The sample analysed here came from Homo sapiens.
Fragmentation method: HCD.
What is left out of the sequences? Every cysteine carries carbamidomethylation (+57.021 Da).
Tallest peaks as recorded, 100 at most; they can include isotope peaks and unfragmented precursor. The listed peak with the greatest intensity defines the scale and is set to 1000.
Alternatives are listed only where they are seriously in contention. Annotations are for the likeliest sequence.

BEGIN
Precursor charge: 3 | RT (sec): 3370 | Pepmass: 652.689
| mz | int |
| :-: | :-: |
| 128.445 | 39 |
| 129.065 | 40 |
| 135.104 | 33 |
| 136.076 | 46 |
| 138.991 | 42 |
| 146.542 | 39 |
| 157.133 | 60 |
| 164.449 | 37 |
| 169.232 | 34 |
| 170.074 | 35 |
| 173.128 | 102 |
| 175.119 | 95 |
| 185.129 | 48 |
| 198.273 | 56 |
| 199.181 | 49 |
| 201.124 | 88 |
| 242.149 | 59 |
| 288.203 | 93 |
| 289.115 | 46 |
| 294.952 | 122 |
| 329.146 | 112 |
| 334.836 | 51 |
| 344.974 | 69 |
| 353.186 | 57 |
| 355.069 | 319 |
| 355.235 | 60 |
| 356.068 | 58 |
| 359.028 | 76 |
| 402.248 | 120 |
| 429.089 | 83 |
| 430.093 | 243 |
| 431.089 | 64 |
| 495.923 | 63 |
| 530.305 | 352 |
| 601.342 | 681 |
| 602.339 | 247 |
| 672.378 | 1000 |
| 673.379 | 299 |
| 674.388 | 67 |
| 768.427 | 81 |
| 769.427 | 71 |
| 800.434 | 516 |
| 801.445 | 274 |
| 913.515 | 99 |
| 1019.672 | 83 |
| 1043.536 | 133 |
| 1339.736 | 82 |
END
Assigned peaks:
y_1+	175.119
y_2+	288.203
y_3+	402.248
y_4+	530.305
y_5+	601.342
y_6+	672.378
y_7+	800.434
y_8+	913.515
b_2+	201.124
b_10+	1043.536
b_8-H2O+	768.427
a_2+	173.128
int(LA-CO)	157.133
int(LA)	185.129
int(QL)	242.149
int(AEQ)	329.146
y_6+ isotope	673.379
y_6+ 2nd isotope	674.388
b_8-H2O+ isotope	769.427
Likeliest peptide: LSSLSNLAEQLQAAQNLR (99%)
Intensity explained: 62%
Bond coverage: 9 of 17
Protein: AFG2-interacting ribosome maturation factor (AIRIM, Q9NX04)
Location: 39-56
Protein's organism: Homo sapiens
Neutral mass: 1955.045 Da
Residues the ladder does not order: L1-S2, S3-Q10